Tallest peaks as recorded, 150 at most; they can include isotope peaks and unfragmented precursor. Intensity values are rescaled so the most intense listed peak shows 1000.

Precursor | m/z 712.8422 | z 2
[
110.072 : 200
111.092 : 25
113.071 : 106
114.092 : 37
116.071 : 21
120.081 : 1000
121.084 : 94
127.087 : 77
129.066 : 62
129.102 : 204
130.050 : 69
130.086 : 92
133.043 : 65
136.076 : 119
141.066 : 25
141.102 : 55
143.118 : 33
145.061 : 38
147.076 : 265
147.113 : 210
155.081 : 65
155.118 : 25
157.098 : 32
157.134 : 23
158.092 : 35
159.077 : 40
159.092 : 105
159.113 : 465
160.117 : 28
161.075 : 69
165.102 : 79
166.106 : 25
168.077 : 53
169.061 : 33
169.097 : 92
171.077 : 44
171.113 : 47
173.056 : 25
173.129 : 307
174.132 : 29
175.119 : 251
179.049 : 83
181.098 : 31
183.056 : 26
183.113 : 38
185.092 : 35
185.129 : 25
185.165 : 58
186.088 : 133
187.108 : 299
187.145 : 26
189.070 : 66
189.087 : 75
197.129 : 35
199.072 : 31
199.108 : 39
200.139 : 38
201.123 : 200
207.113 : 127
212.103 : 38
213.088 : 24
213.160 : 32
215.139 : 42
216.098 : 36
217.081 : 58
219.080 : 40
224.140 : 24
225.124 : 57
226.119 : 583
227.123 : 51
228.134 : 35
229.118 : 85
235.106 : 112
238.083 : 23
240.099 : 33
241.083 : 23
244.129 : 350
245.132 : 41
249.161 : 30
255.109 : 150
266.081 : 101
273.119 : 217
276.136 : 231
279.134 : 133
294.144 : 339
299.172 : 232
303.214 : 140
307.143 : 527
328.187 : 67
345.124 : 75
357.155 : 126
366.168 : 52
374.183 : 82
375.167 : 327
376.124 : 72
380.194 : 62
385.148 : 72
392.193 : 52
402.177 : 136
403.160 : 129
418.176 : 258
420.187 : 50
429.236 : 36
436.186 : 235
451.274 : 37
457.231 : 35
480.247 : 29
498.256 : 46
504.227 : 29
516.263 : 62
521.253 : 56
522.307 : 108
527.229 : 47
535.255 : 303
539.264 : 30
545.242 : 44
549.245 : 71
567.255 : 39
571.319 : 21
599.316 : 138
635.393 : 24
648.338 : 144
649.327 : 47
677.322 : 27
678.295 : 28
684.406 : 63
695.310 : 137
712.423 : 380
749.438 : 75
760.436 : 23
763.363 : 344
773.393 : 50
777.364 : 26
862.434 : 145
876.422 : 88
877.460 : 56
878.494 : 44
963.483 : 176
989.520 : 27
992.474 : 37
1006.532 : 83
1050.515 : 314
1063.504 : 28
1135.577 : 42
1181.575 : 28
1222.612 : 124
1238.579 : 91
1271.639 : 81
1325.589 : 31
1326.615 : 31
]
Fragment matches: y1 +K at 147.113, y2 +C(cam) at 307.143, y3 +E at 436.186, y4 +V at 535.255, y5 +I at 648.338, y6 +D at 763.363, y7 +V at 862.434, y8 +T at 963.483, y9 +S at 1050.515, y11 +GM at 1238.579, b2 +VS at 187.108, b3 +G at 244.129, b4 +M at 375.167, y1-18 at 129.102, y1-17 at 130.086, y3-18 at 418.176, b2-18 at 169.097, b3-18 at 226.119, b4-18 at 357.155, b6-18 at 545.242, a2 at 159.113, int. VDI at 328.187, int. TVDI at 429.236, int. DIVE at 457.231, imm. C(cam) at 133.043, a2 isotope at 160.117, b3-18 isotope at 227.123, b3 isotope at 245.132
Proposed peptide: VSGMSTVDIVEC(cam)K
Conf.: confident, 99%
Calculated mass: 1423.6687 Da; Share of listed intensity explained: 36%; Bond coverage: 11 of 12; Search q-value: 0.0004; Observed mass: 1423.670 Da; Order taken from the database: V1-S2

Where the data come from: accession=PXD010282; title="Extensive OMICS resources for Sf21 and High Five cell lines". The study's record names Spodoptera frugiperda and Trichoplusia ni. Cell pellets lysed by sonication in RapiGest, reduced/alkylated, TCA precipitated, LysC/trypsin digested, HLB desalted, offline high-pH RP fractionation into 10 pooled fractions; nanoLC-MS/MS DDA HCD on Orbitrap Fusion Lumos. Sample details: strain: Sf21; material: cells; extract: tryptic peptides, high pH reversed-phase prefractionated; method: MaxQuant Andromeda peak list, HCD FTMS. Peptides were generated by digestion with trypsin. Fragments with a clear isotope pattern were recalculated as singly charged ions.